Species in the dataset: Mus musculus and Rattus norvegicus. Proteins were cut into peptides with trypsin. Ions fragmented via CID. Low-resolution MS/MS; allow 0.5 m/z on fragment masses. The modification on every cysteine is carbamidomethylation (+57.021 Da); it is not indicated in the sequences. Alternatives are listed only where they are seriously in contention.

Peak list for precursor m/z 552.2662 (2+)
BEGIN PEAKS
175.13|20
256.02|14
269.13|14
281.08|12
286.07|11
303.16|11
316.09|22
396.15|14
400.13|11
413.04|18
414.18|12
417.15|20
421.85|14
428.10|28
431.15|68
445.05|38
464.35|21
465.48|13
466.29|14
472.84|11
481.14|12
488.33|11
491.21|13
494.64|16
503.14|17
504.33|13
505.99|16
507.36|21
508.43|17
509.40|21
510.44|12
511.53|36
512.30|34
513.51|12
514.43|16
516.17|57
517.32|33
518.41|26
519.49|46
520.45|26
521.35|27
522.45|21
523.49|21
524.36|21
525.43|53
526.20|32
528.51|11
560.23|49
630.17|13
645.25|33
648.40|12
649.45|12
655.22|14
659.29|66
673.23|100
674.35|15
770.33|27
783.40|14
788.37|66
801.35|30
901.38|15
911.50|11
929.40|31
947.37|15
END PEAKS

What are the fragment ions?
m/z 175.13: y1
m/z 286.07: y2-NH3
m/z 303.16: y2
m/z 316.09: b2
m/z 417.15: a3
m/z 428.10: b3-NH3
m/z 431.15: y3
m/z 445.05: b3
m/z 472.84: y7^2+
m/z 560.23: y4
m/z 655.22: b5-H2O
m/z 659.29: y5
m/z 673.23: b5
m/z 674.35: b5 iso1
m/z 770.33: y6-H2O
m/z 788.37: y6
m/z 801.35: b6
m/z 901.38: a7
m/z 929.40: b7

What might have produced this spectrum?
[Formyl]-MREVEQQR (90%)

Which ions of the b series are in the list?
b2, b3, b5, b6 and b7.

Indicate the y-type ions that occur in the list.
y1, y2, y3, y4, y5, y6 and y7.

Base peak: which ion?
The peak at m/z 673.23 is the ion b5, which here means the first 5 residues (MREVE), charge 1+.

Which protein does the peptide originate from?
Protein bassoon (Bsn, O88737, Mus musculus), residues 1069 to 1076 (shared; other genes: 1).